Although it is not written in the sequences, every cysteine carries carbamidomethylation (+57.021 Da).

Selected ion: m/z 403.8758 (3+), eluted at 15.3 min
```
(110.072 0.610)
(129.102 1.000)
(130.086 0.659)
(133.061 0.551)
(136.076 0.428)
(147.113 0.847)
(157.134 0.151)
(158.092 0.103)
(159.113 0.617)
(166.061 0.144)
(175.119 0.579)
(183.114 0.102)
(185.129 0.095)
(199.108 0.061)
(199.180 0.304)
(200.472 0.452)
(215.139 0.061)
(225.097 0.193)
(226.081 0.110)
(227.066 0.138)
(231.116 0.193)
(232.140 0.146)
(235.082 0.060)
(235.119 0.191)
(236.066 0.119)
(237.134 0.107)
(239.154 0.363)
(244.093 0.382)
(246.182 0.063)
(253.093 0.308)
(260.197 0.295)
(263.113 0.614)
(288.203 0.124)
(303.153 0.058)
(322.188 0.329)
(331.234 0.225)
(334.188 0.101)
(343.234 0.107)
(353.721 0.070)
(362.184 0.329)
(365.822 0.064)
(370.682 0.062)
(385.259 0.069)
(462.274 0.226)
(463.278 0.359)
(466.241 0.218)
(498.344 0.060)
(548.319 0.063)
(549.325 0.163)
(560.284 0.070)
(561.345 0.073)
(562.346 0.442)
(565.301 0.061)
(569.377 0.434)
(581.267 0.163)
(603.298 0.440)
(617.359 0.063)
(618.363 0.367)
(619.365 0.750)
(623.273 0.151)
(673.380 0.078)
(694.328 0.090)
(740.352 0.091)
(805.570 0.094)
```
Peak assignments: y1 175.119 | y3 466.241 | y4 603.298 | y5 740.352 | y5 2+ 370.682 | y1-NH3 158.092 | a2 199.180 | imm(H) 110.072 | imm(Y) 136.076
Peptide candidates:
  IINEHHYQR (confidence 0.98)
Mods: none
Precursor error: +0.4 ppm
Source protein: Aldehyde dehydrogenase (LOC411822, A0A7M7MNI1)
Protein's organism: Apis mellifera
Precursor neutral mass: 1208.606 Da
Order not shown by the fragments: I1-E4, Y7-Q8

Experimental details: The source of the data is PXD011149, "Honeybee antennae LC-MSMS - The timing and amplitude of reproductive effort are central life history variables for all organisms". The material is from Apis mellifera. Proteins were proteolysed with trypsin. The peptides were measured on Q Exactive.